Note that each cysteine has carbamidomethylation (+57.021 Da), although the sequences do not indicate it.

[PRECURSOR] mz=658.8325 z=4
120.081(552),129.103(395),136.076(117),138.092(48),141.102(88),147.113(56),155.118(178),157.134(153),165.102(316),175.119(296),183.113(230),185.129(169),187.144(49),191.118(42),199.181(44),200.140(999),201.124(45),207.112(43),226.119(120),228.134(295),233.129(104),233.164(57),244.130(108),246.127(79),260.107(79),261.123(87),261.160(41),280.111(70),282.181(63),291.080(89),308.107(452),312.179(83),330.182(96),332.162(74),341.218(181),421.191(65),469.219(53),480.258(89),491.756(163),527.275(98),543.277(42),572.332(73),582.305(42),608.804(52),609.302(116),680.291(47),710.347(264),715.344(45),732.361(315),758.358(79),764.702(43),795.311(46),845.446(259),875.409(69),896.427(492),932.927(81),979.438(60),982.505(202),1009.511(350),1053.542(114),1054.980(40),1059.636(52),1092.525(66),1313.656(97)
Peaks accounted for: {"175.12": "y1", "312.18": "y2", "572.33": "y4", "732.36": "y5", "845.45": "y6", "982.51": "y7", "491.76": "y7^2", "1053.54": "y8", "527.28": "y8^2", "608.80": "y9^2", "1313.66": "y10", "758.36": "y12^2", "875.41": "y14^2", "932.93": "y15^2", "764.70": "y19^3", "228.13": "b2", "341.22": "b3", "200.14": "a2", "157.13": "LA-28 internal", "185.13": "LA internal", "233.13": "PY-28 internal", "233.16": "FL-28 internal", "244.13": "DK internal", "261.12": "PY internal", "261.16": "FL internal", "280.11": "CF-28 internal", "308.11": "CF internal", "332.16": "PYA internal", "421.19": "ICF internal", "469.22": "PYAH internal", "582.31": "PYAHI internal", "120.08": "immonium F", "136.08": "immonium Y"}
Leading candidate: NLLALDKDSFSDPYAHICFLHR
Chance of being right: 0.99
PTMs: only the fixed ones
Chemical formula: C119H178N32O34S
Mass error: +4.0 ppm
Stretches of unproven order: N1-L2, A4-K7, S9-F10, S11-D12, F19-L20

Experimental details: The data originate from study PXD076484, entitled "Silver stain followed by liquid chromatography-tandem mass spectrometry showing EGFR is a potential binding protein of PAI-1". Species sampled: Homo sapiens. Experimental condition: strain: Panc-1; material: pancreatic ductal adenocarcinoma cells; treatment: pull-down with bait Flag-PAI-1; extract: anti-Flag immunoprecipitate. Digested with trypsin. Spectra from Q Exactive Plus, fragmentation method HCD.